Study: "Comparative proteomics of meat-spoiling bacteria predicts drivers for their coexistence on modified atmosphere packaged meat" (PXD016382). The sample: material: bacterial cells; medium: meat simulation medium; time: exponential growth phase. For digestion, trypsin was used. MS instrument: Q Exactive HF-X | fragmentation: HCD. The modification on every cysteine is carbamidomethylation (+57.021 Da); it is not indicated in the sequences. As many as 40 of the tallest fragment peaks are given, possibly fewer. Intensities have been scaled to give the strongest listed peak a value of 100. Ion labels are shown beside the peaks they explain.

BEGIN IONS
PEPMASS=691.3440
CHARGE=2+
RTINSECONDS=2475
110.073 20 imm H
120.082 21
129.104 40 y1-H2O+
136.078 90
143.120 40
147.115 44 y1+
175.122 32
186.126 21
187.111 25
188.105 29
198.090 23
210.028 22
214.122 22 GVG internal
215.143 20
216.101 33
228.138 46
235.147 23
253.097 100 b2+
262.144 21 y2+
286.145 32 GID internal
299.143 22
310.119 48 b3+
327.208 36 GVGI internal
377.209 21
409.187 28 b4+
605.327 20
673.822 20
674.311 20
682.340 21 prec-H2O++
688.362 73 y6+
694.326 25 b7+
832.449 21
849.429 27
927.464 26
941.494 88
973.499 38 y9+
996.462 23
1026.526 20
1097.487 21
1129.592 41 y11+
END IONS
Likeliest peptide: DHGVGIDPSELDK (0.99)
Modifications: none | Elemental formula: C58H92N16O23 | Bonds covered: 6 of 12 | Source protein: Signal transduction histidine-protein kinase ArlS (BTBSAS_20221, A0A1D2KQU3) | Residues: 405-417 | Protein's organism: Brochothrix thermosphacta | Order taken from the database: D1-H2, G5-D7, P8-L11